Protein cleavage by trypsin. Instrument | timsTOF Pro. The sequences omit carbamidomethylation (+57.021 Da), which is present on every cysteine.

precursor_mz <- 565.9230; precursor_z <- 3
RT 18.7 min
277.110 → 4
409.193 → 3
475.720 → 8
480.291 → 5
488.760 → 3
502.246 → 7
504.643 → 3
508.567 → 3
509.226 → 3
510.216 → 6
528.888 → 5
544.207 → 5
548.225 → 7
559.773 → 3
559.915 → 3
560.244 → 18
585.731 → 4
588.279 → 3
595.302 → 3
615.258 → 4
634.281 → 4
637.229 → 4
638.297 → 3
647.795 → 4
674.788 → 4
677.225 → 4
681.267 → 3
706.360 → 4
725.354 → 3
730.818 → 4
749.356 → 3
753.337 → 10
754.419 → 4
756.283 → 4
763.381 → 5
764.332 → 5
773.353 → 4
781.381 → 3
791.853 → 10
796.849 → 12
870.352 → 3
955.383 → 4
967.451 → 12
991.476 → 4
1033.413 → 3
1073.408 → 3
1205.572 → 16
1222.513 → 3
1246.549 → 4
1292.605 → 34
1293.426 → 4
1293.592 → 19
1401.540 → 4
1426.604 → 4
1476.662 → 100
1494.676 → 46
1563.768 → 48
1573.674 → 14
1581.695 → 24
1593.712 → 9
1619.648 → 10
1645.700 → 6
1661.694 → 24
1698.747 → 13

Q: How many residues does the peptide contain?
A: It has 14 residues.

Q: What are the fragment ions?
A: 480.291 [y4], 595.302 [y5], 781.381 [y7], 967.451 [y8], 1205.572 [y10], 1292.605 [y11], 1494.676 [y12], 1581.695 [y13], 706.360 [y6-H2O], 763.381 [y7-H2O], 764.332 [y7-NH3], 475.720 [y8-NH3++], 638.297 [y11-NH3++], 1476.662 [y12-H2O], 955.383 [b8-NH3], 559.915 [precursor-H2O+++], 560.244 [precursor-NH3+++], 510.216 [int HWGE]

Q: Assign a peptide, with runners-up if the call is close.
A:
  NSW[Oxidation]STHWGEDGYIK | 85%
  something else | 15%

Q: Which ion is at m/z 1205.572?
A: m/z 1205.572 is assigned as y10, that is, the last 10 residues (THWGEDGYIK), charge 1+.